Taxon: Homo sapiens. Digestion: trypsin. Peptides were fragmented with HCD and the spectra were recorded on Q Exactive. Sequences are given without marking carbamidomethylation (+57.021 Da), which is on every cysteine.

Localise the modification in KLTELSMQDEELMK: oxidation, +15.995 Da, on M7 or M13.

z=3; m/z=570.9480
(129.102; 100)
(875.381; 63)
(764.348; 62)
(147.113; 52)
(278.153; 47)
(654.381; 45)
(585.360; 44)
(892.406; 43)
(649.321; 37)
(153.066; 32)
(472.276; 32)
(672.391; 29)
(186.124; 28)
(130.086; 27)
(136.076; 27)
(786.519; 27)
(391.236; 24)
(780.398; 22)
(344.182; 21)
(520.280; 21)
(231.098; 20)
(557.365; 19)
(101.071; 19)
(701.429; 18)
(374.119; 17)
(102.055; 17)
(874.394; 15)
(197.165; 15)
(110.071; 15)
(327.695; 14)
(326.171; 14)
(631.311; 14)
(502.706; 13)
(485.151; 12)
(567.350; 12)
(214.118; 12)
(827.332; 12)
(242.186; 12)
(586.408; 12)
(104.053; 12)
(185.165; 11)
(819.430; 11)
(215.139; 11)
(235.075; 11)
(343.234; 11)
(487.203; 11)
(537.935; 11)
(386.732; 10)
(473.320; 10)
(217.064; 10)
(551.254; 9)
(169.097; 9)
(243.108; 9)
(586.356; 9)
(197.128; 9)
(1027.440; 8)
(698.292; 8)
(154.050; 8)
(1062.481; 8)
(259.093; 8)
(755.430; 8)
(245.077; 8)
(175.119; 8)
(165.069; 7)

Judged by y2 at 278.153, y6 at 764.348 and y7 at 892.406, the fit is to M7 and not to M13. It sits on M7: KLTELSM(ox)QDEELMK.

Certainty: firm, 99%
Ion assignments: [(129.102, "y1-H2O"), (875.381, "y7-NH3"), (764.348, "y6"), (147.113, "y1"), (278.153, "y2"), (654.381, "b6-H2O"), (585.360, "b5"), (892.406, "y7"), (649.321, "y5"), (472.276, "b4"), (672.391, "b6"), (130.086, "y1-NH3"), (391.236, "y3"), (344.182, "int. LTE"), (520.280, "y4"), (231.098, "int. TE"), (557.365, "a5"), (101.071, "imm Q"), (374.119, "int. DEE"), (102.055, "imm E"), (874.394, "y7-H2O"), (327.695, "b6-H2O++"), (326.171, "int. LTE-H2O"), (631.311, "y5-H2O"), (567.350, "b5-H2O"), (242.186, "b2"), (104.053, "imm M"), (819.430, "b7"), (215.139, "int. LT"), (235.075, "int. SM(ox)"), (343.234, "b3"), (487.203, "int. DEEL"), (217.064, "int. SM(ox)-H2O"), (197.128, "int. LT-H2O"), (1062.481, "y9-CH4SO"), (259.093, "int. EE"), (755.430, "b7-CH4SO"), (245.077, "int. DE")]